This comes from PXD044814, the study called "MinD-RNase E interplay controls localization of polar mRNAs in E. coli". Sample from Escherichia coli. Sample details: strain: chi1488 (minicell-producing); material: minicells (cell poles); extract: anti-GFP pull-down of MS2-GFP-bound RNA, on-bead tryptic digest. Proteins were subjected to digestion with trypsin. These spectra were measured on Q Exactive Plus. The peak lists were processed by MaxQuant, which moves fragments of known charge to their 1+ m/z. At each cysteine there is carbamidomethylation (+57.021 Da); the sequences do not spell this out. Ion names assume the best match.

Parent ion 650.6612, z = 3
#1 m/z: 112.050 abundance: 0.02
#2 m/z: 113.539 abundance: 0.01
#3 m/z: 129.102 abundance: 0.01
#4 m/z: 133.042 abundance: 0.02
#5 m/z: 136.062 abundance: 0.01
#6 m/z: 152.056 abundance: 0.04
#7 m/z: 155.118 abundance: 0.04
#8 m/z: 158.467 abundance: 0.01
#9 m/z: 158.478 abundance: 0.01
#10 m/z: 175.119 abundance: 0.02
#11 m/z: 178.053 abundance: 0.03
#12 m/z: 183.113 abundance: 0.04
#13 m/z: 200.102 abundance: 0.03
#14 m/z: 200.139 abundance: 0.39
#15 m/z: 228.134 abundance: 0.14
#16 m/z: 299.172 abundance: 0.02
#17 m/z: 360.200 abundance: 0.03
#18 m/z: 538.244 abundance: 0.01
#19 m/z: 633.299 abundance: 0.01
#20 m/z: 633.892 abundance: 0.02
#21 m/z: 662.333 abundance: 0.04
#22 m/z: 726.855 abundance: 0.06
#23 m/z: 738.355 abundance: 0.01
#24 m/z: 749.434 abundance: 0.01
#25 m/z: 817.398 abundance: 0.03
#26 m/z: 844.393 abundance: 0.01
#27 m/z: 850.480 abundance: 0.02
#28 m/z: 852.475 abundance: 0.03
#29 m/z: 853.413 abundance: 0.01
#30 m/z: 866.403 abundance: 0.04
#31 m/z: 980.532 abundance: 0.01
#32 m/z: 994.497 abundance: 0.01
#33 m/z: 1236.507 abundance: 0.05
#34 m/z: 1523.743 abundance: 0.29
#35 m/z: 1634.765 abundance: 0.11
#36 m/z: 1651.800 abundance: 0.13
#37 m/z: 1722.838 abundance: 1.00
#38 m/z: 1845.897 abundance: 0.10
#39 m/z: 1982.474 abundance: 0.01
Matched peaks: 175.119 (y1+) | 738.355 (y6+) | 866.403 (y7+) | 994.497 (y8+) | 662.333 (y11++) | 726.855 (y12++) | 1523.743 (y13+) | 1651.800 (y14+) | 1722.838 (y15+) | 228.134 (b2+) | 299.172 (b3+) | 1634.765 (y14-NH3+) | 817.398 (y14-H2O++) | 853.413 (y15-NH3++) | 200.139 (a2+) | 200.102 (int. AQ)
ID: NIAQAESEIKQSQQGYR
Confidence in the match: very high, 99%
Modified residues: none | Chemical formula: C81H132N26O30 | Calculated mass: 1948.9603 Da | Error: +0.8 ppm | Explained intensity: 80% | Cleavages seen: 9 of 16 | Source protein: Methyl-accepting chemotaxis protein III (trg, P05704) | Stretches of unproven order: N1-I2, S7-I9, S12-Y16